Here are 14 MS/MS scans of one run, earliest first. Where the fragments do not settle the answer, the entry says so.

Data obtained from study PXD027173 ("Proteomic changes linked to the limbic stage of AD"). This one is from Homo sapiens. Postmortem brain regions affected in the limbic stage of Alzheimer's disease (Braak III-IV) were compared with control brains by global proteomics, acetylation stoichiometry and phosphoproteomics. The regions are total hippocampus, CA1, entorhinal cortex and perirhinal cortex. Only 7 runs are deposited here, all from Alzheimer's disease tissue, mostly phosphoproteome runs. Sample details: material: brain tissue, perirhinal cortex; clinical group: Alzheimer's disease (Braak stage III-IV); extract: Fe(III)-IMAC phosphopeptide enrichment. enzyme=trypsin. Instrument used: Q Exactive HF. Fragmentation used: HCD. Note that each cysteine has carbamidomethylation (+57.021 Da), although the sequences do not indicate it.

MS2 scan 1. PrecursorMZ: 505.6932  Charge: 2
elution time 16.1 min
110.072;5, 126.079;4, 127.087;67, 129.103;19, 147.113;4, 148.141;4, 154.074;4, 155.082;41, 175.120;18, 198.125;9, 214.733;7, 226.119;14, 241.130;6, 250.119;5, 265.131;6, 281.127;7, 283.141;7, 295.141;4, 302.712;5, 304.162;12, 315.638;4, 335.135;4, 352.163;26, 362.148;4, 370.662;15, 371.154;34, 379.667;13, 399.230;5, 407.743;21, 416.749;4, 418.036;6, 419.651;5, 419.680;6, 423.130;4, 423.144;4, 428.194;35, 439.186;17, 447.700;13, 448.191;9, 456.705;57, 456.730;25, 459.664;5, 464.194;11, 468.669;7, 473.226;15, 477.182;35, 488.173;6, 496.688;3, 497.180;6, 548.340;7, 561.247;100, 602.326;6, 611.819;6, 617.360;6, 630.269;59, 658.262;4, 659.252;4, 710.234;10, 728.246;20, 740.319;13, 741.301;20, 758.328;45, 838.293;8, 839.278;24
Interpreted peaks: a2+ 127.087, b2+ 155.082, y1+ 175.120, int PQ-CO 198.125, int PQ 226.119, b3-H2O+ 265.131, y4++ 281.127, b3+ 283.141, y2+ 304.162, y5-H3PO4++ 315.638, b4-H3PO4+ 352.163, y6-H3PO4++ 379.667, y6-H2O++ 419.651, y7-H3PO4++ 428.194, p-H3PO4++ 456.705, y3+ 464.194, y7-NH3++ 468.669, y7++ 477.182, p-H2O++ 496.688, p-NH3++ 497.180, y4+ 561.247, y5-H3PO4+ 630.269, y5-H2O+ 710.234, y5+ 728.246, y6-H3PO4+ 758.328, y6-H2O+ 838.293, y6-NH3+ 839.278
Candidate sequences:
1. GPQS(ph)PCER, 99%

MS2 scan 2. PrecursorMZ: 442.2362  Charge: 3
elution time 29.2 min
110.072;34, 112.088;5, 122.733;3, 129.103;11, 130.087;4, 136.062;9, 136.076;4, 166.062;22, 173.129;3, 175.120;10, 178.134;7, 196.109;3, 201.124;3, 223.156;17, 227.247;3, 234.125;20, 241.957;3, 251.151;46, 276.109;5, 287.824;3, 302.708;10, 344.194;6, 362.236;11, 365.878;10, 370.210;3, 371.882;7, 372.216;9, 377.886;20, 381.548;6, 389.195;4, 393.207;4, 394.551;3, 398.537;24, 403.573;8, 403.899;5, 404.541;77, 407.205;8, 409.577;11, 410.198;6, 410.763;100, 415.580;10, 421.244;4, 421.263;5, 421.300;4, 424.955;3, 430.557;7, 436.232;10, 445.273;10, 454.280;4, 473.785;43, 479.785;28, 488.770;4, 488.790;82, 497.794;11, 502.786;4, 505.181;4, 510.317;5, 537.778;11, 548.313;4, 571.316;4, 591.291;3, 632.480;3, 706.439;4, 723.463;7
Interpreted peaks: immonium H 110.072, immonium R-NH3 112.088, y1+ 175.120, a2+ 223.156, b2+ 251.151, y6++ 362.236, y10+++ 404.541, b4-H3PO4+ 407.205, p-H3PO4+++ 409.577, y7++ 410.763, p-H2O+++ 436.232, y8-H2O++ 445.273, y8++ 454.280, y9-H3PO4++ 488.790, b4+ 505.181, y4-NH3+ 510.317, y9++ 537.778, y6-NH3+ 706.439, y6+ 723.463
Candidate sequences:
1. LHS(ph)SPPVVRPR, 55%
2. LHSS(ph)PPVVRPR, 45%

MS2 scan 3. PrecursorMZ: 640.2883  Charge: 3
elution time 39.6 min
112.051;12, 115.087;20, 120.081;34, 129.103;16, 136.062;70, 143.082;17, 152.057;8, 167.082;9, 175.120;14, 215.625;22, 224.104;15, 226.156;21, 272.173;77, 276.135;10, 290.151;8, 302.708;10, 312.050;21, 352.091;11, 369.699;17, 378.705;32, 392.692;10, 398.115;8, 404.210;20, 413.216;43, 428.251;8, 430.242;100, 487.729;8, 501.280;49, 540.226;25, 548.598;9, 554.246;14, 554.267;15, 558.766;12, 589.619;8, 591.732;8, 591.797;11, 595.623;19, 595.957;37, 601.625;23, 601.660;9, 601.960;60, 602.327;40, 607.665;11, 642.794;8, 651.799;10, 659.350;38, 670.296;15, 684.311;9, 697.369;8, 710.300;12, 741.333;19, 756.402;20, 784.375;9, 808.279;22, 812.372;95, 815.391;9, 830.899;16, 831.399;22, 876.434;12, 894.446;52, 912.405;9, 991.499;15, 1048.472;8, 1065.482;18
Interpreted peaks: a2+ 115.087, immonium F 120.081, b2+ 143.082, y1+ 175.120, y4++ 215.625, int FQ 276.135, b3+ 290.151, int PSS(ph) 352.091, y8-H2O++ 369.699, y8++ 378.705, y4-NH3+ 413.216, y4+ 430.242, y5+ 501.280, y11++ 554.246, y6+ 602.327, y7+ 659.350, b6+ 684.311, b7+ 741.333, y8+ 756.402, a8+ 784.375, b8+ 812.372, b11-H3PO4+ 1065.482
Candidate sequences:
1. AAFQEHGAPSS(ph)PGTAPASR, 55%
2. AAFQEHGAPS(ph)SPGTAPASR, 45%

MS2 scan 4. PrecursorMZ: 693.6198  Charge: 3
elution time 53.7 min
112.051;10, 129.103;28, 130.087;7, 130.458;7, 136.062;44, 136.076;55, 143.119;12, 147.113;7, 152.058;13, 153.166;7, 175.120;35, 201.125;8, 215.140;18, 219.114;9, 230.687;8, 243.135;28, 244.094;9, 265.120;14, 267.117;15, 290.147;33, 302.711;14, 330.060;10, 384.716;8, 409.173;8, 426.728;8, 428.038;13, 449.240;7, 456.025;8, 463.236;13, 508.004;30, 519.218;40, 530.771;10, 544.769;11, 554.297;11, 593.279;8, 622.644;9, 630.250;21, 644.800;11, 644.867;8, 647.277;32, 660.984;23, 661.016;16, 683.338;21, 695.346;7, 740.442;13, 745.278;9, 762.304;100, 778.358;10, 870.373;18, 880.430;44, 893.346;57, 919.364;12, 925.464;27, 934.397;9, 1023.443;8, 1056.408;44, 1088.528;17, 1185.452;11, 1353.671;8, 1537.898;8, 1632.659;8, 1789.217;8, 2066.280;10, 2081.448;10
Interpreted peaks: immonium Y 136.076, y1+ 175.120, a2+ 215.140, b2+ 243.135, int QN(deam) 244.094, y2+ 290.147, b8-H3PO4++ 463.236, y4+ 519.218, b9-H3PO4++ 544.769, y5-NH3+ 630.250, y5+ 647.277, b6-H3PO4+ 683.338, y6-NH3+ 745.278, y6+ 762.304, y7+ 893.346, b8-H3PO4+ 925.464, y15-H3PO4++ 934.397, b8+ 1023.443, y8+ 1056.408, b9-H3PO4+ 1088.528, y9+ 1185.452
Candidate sequences:
1. LEKQN(deam)S(ph)LEYMDQNDDR, 70%
2. LEKQ(deam)NS(ph)LEYMDQNDDR, 15%

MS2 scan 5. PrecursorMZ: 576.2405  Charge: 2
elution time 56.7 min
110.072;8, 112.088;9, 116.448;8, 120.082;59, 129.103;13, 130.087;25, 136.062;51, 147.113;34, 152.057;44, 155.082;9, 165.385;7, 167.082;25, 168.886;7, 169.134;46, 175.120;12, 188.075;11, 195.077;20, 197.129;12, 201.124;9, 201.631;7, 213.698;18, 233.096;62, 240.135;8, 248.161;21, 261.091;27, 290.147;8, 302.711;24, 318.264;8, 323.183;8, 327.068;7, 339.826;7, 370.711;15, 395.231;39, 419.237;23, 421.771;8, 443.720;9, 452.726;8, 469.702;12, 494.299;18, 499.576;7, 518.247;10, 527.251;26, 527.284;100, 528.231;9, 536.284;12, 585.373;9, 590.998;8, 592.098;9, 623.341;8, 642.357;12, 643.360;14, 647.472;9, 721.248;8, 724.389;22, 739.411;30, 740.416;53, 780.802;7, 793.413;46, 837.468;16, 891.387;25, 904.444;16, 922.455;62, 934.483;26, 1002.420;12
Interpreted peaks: immonium F 120.082, y1-H2O+ 129.103, y1-NH3+ 130.087, y1+ 147.113, a2+ 233.096, y2+ 248.161, b2+ 261.091, y3+ 395.231, y4+ 494.299, p-H3PO4++ 527.251, y5+ 623.341, y6+ 724.389, y7-H3PO4+ 793.413, y7+ 891.387, y8-H3PO4+ 922.455, y8-H2O+ 1002.420
Candidate sequences:
1. MES(ph)TEVFTK, 98%

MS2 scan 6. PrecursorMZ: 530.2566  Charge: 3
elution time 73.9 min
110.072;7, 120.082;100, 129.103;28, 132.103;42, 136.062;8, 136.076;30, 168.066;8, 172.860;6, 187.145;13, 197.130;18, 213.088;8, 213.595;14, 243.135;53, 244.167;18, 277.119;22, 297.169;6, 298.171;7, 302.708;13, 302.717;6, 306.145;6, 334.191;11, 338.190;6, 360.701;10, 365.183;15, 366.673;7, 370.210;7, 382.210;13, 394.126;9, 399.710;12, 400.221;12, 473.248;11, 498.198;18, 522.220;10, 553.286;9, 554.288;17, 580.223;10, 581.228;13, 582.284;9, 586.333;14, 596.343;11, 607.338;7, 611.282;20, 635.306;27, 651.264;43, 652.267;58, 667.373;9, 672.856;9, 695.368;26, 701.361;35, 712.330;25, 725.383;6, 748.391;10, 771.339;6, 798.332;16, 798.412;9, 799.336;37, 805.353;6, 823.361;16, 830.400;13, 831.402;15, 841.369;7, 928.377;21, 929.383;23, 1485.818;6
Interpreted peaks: y1-H2O+ 129.103, immonium Y 136.076, y2+ 244.167, y5++ 306.145, y4-H3PO4+ 400.221, y4+ 498.198, y5+ 611.282, b5+ 635.306, y6+ 712.330, b6+ 748.391, y7-H2O+ 823.361, y7+ 841.369
Candidate sequences:
1. IKDDYLETISS(ph)PK, 90%
2. IKDDYLETIS(ph)SPK, 10%

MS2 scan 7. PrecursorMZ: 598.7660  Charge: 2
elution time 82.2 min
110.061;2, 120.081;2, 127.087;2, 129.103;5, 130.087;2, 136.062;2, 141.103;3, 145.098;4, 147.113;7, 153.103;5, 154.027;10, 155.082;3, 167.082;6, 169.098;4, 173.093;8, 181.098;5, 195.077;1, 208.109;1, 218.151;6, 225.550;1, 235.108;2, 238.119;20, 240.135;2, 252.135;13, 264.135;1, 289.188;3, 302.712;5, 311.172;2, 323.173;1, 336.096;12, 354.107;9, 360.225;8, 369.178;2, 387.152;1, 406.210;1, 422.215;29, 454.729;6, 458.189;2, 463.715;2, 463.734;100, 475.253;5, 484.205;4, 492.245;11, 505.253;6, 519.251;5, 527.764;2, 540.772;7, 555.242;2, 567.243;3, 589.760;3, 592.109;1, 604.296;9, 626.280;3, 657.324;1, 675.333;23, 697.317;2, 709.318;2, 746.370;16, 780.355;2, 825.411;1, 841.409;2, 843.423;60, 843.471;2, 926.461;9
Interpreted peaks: y1-H2O+ 129.103, y1-NH3+ 130.087, int PA-CO 141.103, a2+ 145.098, y1+ 147.113, b2-H2O+ 155.082, int PA 169.098, b2+ 173.093, y2+ 218.151, int PAA 240.135, y3+ 289.188, b3-H2O+ 336.096, b3+ 354.107, y4+ 360.225, int PAAE 369.178, int AAED 387.152, y9++ 422.215, y10-H3PO4++ 463.734, y5+ 475.253, int PAAED 484.205, int PAAEDA 555.242, p-H2O++ 589.760, y6+ 604.296, y7-H2O+ 657.324, y7+ 675.333, y8+ 746.370, y9-H2O+ 825.411, y9+ 843.423, y10-H3PO4+ 926.461
Candidate sequences:
1. ATT(ph)PAAEDAAAK, 99%

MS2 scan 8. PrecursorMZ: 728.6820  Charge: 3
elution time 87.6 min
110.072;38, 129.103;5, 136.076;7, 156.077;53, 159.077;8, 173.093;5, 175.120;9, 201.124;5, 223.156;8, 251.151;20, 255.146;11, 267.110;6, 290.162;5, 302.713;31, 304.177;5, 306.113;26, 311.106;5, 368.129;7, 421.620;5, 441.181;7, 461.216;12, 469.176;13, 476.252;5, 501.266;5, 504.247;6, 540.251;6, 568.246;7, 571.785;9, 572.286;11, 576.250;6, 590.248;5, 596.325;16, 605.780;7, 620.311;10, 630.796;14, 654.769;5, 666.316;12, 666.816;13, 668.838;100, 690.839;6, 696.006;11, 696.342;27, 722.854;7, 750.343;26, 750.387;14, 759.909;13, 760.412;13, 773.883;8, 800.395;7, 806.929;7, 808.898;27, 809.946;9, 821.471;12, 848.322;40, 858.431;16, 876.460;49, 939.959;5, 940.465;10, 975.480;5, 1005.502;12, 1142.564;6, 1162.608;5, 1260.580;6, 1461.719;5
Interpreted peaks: immonium H 110.072, immonium Y 136.076, y1+ 156.077, b2+ 159.077, y2+ 255.146, b3+ 306.113, int GM(ox)Y 368.129, a4+ 441.181, b4+ 469.176, b5-CH4SO+ 504.247, a5+ 540.251, b5+ 568.246, y5+ 596.325, y11++ 630.796, y12++ 666.316, y12++ iso1 666.816, y13++ 722.854, y15-H3PO4++ 759.909, y15-H3PO4++ iso1 760.412, y15++ 808.898, y7+ 821.471, y16++ 858.431, y17++ 939.959, y17++ iso1 940.465, y11-H3PO4+ 1162.608, y11+ 1260.580
Candidate sequences:
1. TGM(ox)YVATLAGSQS(ph)PKPLMVH, 90%
2. TGM(ox)YVATLAGS(ph)QSPKPLMVH, 5%

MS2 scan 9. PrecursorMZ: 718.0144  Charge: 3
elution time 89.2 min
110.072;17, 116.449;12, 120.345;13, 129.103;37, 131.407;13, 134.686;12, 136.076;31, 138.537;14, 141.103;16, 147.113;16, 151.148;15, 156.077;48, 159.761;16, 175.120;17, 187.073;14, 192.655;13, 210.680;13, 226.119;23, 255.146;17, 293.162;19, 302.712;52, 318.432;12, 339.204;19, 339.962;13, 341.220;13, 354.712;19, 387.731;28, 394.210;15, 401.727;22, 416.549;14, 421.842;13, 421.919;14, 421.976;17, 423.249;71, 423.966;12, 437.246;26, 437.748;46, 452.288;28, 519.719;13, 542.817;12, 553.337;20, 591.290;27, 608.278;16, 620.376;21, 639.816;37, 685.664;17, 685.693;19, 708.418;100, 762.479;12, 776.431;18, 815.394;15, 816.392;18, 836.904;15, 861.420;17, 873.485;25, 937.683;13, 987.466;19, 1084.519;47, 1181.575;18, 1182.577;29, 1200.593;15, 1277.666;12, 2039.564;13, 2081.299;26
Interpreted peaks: immonium H 110.072, immonium Y 136.076, a2+ 141.103, y1+ 156.077, b3+ 226.119, y2+ 255.146, b4+ 339.204, int PPAQ 394.210, b5+ 452.288, b6+ 553.337, y10++ 591.290, y11++ 639.816, b9-H3PO4+ 776.431, b10-H3PO4+ 873.485, y8+ 987.466, y9+ 1084.519, y10+ 1181.575
Candidate sequences:
1. APGLITPGS(ph)PPPAQQNQYVH, 95%

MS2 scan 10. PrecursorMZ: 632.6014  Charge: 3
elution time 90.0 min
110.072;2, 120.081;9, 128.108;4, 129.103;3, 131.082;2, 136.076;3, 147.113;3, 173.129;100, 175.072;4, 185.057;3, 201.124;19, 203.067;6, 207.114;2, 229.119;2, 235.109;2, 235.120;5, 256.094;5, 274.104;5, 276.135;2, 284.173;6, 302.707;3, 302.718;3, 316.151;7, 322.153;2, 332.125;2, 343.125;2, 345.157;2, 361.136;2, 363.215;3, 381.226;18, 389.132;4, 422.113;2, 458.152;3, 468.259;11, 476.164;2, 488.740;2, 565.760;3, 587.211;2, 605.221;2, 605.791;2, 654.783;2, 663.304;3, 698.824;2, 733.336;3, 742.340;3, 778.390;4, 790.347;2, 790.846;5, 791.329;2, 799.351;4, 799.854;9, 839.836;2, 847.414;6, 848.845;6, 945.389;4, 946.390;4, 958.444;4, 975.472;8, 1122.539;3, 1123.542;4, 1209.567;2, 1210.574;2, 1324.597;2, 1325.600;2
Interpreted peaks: immonium H 110.072, immonium F 120.081, y1-H2O+ 129.103, immonium Y 136.076, y1+ 147.113, a2+ 173.129, int DS-CO 175.072, int DS-H2O 185.057, b2+ 201.124, int DS 203.067, int SF-CO 207.114, int LD 229.119, int SF 235.109, int PH 235.120, int DSA-H2O 256.094, int DSA 274.104, int FQ 276.135, y2+ 284.173, b3+ 316.151, int SPH 322.153, int SADS 361.136, y3-H2O+ 363.215, y3+ 381.226, int DSAD 389.132, y4+ 468.259, y6+ 778.390, y14-H3PO4++ 799.351, y7-H3PO4+ 847.414, y7+ 945.389, y8-H3PO4+ 975.472, y9-H3PO4+ 1122.539, y9-H3PO4+ iso1 1123.542, y10-H3PO4+ 1209.567, y10-H3PO4+ iso1 1210.574, y11-H3PO4+ 1324.597, y11-H3PO4+ iso1 1325.600
Candidate sequences:
1. SLDSADSFQS(ph)FYSPHK, 99%

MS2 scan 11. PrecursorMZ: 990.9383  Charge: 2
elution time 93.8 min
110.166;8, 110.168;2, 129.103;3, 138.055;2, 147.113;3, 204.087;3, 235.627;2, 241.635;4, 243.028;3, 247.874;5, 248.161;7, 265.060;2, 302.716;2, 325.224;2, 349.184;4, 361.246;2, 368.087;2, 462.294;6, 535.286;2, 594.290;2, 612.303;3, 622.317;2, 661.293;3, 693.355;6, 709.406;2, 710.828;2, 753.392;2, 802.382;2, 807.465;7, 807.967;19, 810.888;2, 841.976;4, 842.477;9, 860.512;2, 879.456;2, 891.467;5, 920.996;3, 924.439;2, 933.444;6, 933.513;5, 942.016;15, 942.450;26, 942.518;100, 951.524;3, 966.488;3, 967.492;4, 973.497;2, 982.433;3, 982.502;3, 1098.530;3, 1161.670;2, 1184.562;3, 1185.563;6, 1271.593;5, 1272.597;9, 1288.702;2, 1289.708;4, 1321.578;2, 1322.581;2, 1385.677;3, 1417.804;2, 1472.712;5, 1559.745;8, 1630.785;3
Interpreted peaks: b2+ 265.060, y3+ 349.184, y5+ 535.286, b7-H3PO4+ 612.303, y6+ 622.317, y7+ 693.355, y9+ 879.456, y10+ 966.488, y12+ 1184.562, y13+ 1271.593
Candidate sequences:
1. S(ph)PSASSLSSMSSVASSVSSR, 85%
2. other, 15%

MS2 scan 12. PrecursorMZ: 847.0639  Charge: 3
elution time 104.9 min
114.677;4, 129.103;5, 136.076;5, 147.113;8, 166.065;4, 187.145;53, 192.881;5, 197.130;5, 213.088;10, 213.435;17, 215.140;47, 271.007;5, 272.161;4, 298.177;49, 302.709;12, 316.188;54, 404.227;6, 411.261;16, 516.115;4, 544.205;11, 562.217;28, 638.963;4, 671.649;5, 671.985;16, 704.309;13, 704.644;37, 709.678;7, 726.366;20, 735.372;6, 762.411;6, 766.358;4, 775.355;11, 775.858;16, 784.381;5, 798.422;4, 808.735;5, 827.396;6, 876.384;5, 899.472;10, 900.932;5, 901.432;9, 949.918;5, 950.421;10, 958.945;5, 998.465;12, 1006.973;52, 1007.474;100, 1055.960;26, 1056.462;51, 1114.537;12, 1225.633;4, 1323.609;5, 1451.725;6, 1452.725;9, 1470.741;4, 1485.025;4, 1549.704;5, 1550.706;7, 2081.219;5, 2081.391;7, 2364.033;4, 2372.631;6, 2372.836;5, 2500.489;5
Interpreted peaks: a2+ 187.145, b2-H2O+ 197.130, int PD 213.088, b2+ 215.140, b3-H2O+ 298.177, b3+ 316.188, y4+ 404.227, b4-H2O+ 411.261, int PDFSD 562.217, y15-H3PO4++ 726.366, y8+ 762.411, y15++ 775.355, y15++ iso1 775.858, y17-H3PO4++ 827.396, y17++ 876.384, y9+ 899.472, y18-H3PO4++ 900.932, y18-H3PO4++ iso1 901.432, y18++ 949.918, y18++ iso1 950.421, y20-H3PO4++ 1006.973, y20-H3PO4++ iso1 1007.474, y20++ 1055.960, y20++ iso1 1056.462, y13-H3PO4+ 1225.633, y13+ 1323.609, y15-H3PO4+ 1451.725, y15-H3PO4+ iso1 1452.725, y15+ 1549.704, y15+ iso1 1550.706
Candidate sequences:
1. TITLPDFSDPETGS(ph)VHATSVAASR, 75%
2. TITLPDFSDPET(ph)GSVHATSVAASR, 10%

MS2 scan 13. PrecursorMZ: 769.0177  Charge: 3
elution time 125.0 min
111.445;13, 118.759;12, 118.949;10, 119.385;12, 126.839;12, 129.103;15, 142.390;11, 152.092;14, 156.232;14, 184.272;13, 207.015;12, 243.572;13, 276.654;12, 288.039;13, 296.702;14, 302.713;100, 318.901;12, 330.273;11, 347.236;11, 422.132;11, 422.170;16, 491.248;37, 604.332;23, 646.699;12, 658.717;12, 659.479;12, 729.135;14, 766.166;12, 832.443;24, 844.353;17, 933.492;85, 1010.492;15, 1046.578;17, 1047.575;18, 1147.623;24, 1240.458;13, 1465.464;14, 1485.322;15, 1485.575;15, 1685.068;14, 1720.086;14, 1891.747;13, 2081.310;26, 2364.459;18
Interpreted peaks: y1-H2O+ 129.103, y4+ 491.248, y5+ 604.332, y7+ 832.443, b8-H3PO4+ 844.353, y8+ 933.492, y9+ 1046.578, y9+ iso1 1047.575, y10+ 1147.623, b11-H2O+ 1240.458
Candidate sequences:
1. AAQS(ph)LDEM(ox)SQTITDLLSEQK with an M+1 precursor, 85%
2. AAQSLDEM(ox)S(ph)QTITDLLSEQK with an M+1 precursor, 5%

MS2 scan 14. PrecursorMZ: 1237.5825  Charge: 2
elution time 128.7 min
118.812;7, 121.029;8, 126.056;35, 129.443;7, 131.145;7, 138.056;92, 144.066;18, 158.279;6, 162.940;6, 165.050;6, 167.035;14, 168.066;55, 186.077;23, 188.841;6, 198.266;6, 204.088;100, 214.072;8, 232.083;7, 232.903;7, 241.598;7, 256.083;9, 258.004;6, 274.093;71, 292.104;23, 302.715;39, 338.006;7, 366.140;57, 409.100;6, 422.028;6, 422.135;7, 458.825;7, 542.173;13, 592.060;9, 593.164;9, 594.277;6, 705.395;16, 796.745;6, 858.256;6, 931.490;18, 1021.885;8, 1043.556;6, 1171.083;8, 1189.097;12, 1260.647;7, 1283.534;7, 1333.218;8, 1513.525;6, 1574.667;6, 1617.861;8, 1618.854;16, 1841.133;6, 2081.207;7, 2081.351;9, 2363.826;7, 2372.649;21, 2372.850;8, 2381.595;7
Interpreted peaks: y7+ 705.395, y9+ 931.490, y12+ 1260.647, y15+ 1617.861
Candidate sequences:
1. ISGGSGSGSS(ph)PFLDLTPEPGAAVYK, 30%
2. ISGGSGSGS(ph)SPFLDLTPEPGAAVYK, 10%
3. ISGGS(ph)GSGSSPFLDLTPEPGAAVYK, 5%
4. ISGGSGS(ph)GSSPFLDLTPEPGAAVYK, 5%
5. other, 50%